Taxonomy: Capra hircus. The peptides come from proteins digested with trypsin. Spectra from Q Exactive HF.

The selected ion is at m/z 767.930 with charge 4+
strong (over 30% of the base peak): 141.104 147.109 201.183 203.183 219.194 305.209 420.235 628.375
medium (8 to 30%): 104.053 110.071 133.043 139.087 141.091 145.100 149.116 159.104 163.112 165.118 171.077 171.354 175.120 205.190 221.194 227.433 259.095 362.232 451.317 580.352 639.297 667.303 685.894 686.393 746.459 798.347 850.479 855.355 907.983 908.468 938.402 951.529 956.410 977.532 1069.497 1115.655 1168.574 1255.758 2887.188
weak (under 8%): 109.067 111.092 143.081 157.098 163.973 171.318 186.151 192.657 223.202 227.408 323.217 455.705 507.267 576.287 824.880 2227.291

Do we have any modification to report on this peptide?
Yes, specifically an iTRAQ 8-plex tag on the N-terminus, carbamidomethylation on C3, an iTRAQ 8-plex tag on K10, an iTRAQ 8-plex tag on K14 and an iTRAQ 8-plex tag on K17.

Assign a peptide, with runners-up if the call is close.
[+304.2054]-DSC[+57.0215]MGTLVVK[+304.2054]NGGK[+304.2054]EEK[+304.2054] - 99%

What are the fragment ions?
imm(M) (104.053) | imm(C(cam)) (133.043) | b(1) (420.235) | y(1) (451.317) | b(2) (507.267) | y(2) (580.352) | y(6)²⁺ (628.375) | a(3) (639.297) | b(3) (667.303) | b(4) (798.347) | b(10)²⁺ (850.479) | b(5) (855.355) | b(6)-H2O (938.402) | b(6) (956.410) | b(7) (1069.497) | b(8) (1168.574) | y(6) (1255.758)

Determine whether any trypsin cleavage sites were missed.
Yes, 2; the enzyme did not cut after K10 and K14.

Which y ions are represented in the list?
y1, y2 and y6.

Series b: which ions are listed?
b1, b2, b3, b4, b5, b6, b7, b8 and b10.